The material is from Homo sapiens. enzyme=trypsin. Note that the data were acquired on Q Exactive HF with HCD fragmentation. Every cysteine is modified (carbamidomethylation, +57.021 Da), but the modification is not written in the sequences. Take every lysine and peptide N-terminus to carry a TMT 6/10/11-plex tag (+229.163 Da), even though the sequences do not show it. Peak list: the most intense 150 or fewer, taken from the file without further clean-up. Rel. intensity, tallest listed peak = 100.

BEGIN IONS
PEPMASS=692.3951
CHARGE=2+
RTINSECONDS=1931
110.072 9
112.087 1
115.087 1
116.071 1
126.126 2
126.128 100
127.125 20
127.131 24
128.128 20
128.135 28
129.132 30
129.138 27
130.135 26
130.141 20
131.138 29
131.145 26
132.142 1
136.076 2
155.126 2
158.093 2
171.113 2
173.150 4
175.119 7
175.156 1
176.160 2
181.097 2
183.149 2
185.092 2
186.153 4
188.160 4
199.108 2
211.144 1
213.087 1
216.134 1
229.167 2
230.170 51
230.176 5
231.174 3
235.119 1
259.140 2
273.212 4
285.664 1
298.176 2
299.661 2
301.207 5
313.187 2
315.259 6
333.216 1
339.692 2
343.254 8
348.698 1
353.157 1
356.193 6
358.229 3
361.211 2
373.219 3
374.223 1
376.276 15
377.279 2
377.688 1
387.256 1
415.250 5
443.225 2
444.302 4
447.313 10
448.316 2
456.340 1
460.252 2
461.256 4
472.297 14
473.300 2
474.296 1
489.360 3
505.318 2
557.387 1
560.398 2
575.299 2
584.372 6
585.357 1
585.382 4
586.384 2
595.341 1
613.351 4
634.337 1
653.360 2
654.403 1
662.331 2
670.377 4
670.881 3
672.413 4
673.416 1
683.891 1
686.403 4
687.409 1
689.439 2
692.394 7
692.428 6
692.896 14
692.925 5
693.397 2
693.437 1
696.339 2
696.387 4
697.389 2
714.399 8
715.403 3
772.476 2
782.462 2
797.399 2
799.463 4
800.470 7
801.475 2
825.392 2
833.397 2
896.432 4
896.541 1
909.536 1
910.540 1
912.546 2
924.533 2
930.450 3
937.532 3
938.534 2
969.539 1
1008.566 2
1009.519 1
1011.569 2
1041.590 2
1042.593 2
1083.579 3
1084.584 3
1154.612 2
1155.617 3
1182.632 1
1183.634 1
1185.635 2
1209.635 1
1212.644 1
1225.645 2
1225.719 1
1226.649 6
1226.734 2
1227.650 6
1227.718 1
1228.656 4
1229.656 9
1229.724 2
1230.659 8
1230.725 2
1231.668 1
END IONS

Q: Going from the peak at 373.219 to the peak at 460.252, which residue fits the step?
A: The observed gap, 87.033, agrees with the residue mass of serine (S), 87.032.

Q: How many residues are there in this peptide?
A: Number of residues: 12.

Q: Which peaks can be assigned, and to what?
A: 175.119 y1 | 373.219 y3 | 460.252 y4 | 969.539 y9 | 1083.579 y11 | 301.207 b1 | 358.229 b2 | 415.250 b3 | 613.351 b5 | 714.399 b6 | 924.533 b8 | 1011.569 b9 | 158.093 y1-NH3 | 259.140 y2-NH3 | 356.193 y3-NH3 | 443.225 y4-NH3 | 653.360 y6-NH3 | 595.341 b5-H2O | 696.387 b6-H2O | 273.212 a1 | 387.256 a3 | 585.357 a5 | 686.403 a6 | 896.541 a8 | 692.394 prec(2+) | 298.176 internal PLS | 112.087 immonium R-NH3 | 230.170 intact tag | 126.126 tag reporter | 126.128 tag reporter | 127.125 tag reporter | 127.131 tag reporter | 128.128 tag reporter | 128.135 tag reporter | 129.132 tag reporter | 129.138 tag reporter | 130.135 tag reporter | 130.141 tag reporter | 131.138 tag reporter | 131.145 tag reporter | 132.142 tag reporter+i | 231.174 intact tag+i | 374.223 y3+i | 687.409 a6+i | 697.389 b6-H2O+i | 715.403 b6+i | 1084.584 y11+i

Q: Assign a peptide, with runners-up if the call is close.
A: AGGPTTPLSPTR
Match probability: 0.99
Likely interfering peptide: IEISQHAK (2+, m/z 692.42): 376.276 y1 | 447.313 y2 | 472.297 b2 | 584.372 y3 | 585.382 b3 | 672.413 b4 | 799.463 y5 | 800.470 b5 | 912.546 y6 | 937.532 b6 | 1008.566 b7 | 1041.590 y7